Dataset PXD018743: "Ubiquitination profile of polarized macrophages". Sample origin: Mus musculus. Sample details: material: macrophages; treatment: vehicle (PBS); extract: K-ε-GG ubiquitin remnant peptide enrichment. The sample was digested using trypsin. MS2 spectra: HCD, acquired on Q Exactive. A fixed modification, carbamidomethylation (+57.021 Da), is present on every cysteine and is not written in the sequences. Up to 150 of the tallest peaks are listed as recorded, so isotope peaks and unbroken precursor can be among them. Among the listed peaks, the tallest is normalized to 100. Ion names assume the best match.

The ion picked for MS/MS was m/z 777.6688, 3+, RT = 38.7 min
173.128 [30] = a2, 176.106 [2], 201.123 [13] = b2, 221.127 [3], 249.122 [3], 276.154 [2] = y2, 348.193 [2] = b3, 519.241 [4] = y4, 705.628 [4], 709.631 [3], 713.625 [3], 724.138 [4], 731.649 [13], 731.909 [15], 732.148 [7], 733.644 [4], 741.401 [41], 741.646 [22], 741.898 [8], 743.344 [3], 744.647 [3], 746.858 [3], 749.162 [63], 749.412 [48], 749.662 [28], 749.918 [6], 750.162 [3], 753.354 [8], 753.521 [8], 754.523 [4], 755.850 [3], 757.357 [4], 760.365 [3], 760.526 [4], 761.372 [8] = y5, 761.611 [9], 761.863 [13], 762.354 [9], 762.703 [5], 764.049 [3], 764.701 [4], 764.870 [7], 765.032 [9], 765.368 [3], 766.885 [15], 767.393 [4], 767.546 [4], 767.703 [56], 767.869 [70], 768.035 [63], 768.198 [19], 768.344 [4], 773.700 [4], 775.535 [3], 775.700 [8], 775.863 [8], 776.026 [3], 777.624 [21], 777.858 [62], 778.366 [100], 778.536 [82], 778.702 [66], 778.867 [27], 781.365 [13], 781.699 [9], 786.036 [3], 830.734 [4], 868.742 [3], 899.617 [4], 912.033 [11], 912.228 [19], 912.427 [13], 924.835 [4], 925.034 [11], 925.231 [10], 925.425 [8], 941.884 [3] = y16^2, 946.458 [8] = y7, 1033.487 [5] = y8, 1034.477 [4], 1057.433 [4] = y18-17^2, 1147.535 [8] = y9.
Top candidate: SLFTGNGSCEMNSGQK(+114.04)NEEK
Estimated confidence: low
Not ruled out: SLFTGNGSCEMNSGQKNEEK(+114.04) (very low)
Protein match: Paired amphipathic helix protein Sin3b (Sin3b, Q62141)
Protein's organism: Mus musculus